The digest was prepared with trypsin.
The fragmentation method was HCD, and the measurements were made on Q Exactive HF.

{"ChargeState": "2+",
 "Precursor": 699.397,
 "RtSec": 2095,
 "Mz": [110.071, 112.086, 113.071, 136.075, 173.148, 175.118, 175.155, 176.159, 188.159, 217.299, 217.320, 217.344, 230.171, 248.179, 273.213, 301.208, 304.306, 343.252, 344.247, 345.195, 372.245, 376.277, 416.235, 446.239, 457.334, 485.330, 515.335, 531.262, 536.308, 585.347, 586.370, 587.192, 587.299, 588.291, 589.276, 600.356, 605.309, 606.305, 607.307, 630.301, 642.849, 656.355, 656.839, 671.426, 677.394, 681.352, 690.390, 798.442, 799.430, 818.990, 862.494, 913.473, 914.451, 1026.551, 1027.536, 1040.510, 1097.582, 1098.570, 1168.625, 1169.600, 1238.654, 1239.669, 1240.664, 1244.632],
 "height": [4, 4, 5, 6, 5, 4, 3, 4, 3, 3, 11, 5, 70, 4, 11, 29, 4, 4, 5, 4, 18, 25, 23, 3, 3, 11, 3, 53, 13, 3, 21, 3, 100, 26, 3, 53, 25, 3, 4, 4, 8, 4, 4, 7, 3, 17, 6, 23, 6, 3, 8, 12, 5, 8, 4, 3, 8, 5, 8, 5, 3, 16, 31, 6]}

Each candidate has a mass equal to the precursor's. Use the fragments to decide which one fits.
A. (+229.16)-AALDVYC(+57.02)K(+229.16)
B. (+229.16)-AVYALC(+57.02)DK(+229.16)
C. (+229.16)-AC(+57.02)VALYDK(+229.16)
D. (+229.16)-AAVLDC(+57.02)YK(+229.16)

A, peptide (+229.16)-AALDVYC(+57.02)K(+229.16).

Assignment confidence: confident, 99%
Fragment assignments: 230.171 [cleaved tag]; 600.356 [b4]; 301.208 [b1]; 376.277 [y1]; 798.442 [y4]; 372.245 [b2]; 536.308 [y2]; 913.473 [y5]; 273.213 [a1]; 485.330 [b3]; 862.494 [b6]; 1026.551 [y6]; 1097.582 [y7]; 136.075 [imm. Y]; 690.390 [parent-H2O^2]; 344.247 [a2]; 457.334 [a3]